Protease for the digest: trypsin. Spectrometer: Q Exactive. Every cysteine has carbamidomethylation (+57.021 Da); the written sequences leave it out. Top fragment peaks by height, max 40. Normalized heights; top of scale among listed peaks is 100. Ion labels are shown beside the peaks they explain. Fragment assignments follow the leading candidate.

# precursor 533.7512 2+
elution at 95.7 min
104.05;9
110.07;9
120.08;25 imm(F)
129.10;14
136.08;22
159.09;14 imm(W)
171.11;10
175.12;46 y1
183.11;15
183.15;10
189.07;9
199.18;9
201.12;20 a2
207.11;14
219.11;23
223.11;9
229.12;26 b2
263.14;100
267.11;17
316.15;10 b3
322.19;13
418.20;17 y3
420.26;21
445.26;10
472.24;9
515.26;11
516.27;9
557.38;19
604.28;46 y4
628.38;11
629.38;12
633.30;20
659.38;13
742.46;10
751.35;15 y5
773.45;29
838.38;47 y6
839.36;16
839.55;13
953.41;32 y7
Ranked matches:
1. LDSFWQDR, secure
PTMs: none | Calculated mass: 1065.4880 Da | Precursor error: -0.1 ppm | Intensity explained: 38% | Bonds covered: 6 of 7 | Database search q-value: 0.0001 | Measured neutral mass: 1065.488 Da | Residues the ladder does not order: Q6-D7